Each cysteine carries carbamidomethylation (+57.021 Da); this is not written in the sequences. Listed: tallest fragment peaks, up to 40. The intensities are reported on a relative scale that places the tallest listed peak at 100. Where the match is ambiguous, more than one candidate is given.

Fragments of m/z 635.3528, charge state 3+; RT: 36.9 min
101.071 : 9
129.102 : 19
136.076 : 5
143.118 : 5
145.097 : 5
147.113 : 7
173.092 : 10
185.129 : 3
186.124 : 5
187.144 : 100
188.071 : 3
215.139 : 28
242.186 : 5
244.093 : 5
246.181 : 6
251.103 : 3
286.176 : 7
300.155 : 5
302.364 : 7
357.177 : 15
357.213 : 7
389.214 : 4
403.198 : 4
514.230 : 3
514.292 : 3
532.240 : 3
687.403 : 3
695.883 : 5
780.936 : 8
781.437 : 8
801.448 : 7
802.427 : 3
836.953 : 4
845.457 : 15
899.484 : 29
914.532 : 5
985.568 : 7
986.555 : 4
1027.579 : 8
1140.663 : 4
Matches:
#1 TLQ[Deamidated]GLSYLKPDELAQVK (98%)
Modified residues: deamidation on Q3
Backbone bonds with an ion: 10 of 16
Observed mass: 1903.037 Da
Ion assignments: a2+ (187.144), y8+ (899.484), b2+ (215.139), y1-H2O+ (129.102), y15++ (845.457), imm Q (101.071), y14++ 13C (781.437), y14++ (780.936), y9+ (1027.579), y3-NH3+ (357.213), y1+ (147.113), y2+ (246.181), y12++ (695.883), LK internal (242.186), LQ[Deamidated]G internal (300.155), imm Y (136.076), y10+ (1140.663), y6+ (687.403), SY internal (251.103), b5+ (514.292), LA internal (185.129), y7+ (802.427)

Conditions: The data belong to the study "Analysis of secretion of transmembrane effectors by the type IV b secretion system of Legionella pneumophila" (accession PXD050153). The origin of the sample is Legionella pneumophila. The study asks how transmembrane-domain effectors of Legionella pneumophila are secreted by the type IVb (Dot/Icm) secretion system. Bacterial crude membranes were separated on a sucrose density gradient into 12 fractions, and fractions were analysed by in-gel digestion and LC-MS/MS to profile effector localisation. Some inner membrane samples were urea-extracted before analysis. The digest was prepared with trypsin. Precursors were fragmented using HCD; instrument: Q Exactive.